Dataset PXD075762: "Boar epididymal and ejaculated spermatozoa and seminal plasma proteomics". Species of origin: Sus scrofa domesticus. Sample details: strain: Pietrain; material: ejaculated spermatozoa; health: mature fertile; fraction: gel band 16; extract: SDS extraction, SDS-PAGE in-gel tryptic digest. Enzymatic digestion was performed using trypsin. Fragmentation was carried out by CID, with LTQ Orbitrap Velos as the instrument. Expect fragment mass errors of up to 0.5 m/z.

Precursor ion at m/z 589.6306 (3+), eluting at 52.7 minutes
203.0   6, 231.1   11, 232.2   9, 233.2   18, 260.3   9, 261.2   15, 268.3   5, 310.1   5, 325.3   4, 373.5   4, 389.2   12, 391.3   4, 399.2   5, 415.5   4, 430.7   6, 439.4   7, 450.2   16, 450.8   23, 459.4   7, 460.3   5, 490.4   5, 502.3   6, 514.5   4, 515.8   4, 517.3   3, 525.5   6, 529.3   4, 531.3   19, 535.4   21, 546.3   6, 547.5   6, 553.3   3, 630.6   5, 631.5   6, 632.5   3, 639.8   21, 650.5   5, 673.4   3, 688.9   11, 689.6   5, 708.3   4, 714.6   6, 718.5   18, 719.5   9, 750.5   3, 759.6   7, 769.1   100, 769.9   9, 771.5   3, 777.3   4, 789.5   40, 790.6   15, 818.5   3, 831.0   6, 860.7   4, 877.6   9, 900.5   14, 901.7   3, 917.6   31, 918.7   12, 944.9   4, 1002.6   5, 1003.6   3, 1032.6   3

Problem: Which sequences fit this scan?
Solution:
* TEC[+57.0215]VWTLQVDPKYK (high)

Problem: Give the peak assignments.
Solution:
* 535.4 = y4+
* 650.5 = y5+
* 877.6 = y7+
* 439.4 = y7++
* 639.8 = y10++
* 688.9 = y11++
* 769.1 = y12++
* 231.1 = b2+
* 391.3 = b3+
* 490.4 = b4+
* 777.3 = b6+
* 389.2 = b6++

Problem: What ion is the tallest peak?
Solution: What appears at m/z 769.1 is y12++, namely the last 12 residues (CVWTLQVDPKYK), charge 2+.

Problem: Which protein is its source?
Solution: Major seminal plasma glycoprotein PSP-I (P35495), residues 49 to 62 (not unique: other genes encoding it, 5).

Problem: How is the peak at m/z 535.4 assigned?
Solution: At m/z 535.4: y4+, corresponding to the last 4 residues (PKYK), charge 1+.